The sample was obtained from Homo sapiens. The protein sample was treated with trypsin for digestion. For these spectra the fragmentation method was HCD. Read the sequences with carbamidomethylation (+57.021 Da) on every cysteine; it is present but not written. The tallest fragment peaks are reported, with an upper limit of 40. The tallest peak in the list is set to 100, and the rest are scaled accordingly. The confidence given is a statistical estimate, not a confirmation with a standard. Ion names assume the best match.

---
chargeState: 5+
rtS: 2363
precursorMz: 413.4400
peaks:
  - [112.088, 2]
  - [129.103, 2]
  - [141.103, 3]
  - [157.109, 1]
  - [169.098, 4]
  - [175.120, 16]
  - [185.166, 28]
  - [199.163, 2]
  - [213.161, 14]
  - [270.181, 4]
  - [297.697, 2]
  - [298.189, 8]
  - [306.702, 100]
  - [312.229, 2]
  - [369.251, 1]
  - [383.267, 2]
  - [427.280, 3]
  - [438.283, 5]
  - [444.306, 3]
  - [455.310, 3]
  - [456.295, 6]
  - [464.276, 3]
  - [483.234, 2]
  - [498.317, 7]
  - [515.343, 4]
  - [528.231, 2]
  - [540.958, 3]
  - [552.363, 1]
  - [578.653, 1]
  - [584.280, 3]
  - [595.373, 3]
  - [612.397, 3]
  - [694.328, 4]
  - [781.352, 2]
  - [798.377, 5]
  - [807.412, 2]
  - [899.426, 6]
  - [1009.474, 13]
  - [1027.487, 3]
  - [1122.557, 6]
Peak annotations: 112.088 is imm(R-NH3), 141.103 is int(PA-CO), 157.109 is y1-H2O, 169.098 is int(PA), 175.120 is y1, 185.166 is a2, 213.161 is b2, 270.181 is int(VIG), 298.189 is y5-NH3²⁺, 306.702 is y5²⁺, 312.229 is b3, 383.267 is int(LVIG), 427.280 is y3-NH3, 438.283 is int(PALR), 444.306 is y3, 464.276 is y8²⁺, 483.234 is int(NRPD), 498.317 is y4-NH3, 515.343 is y4, 528.231 is int(PDSLD), 595.373 is y5-NH3, 612.397 is y5
Interpretation: VLVIGATNRPDSLDPALRR - 90%
Monoisotopic mass: 2062.1647 Da
Intensity explained: 77%
Bonds covered: 7 of 18
Species: Homo sapiens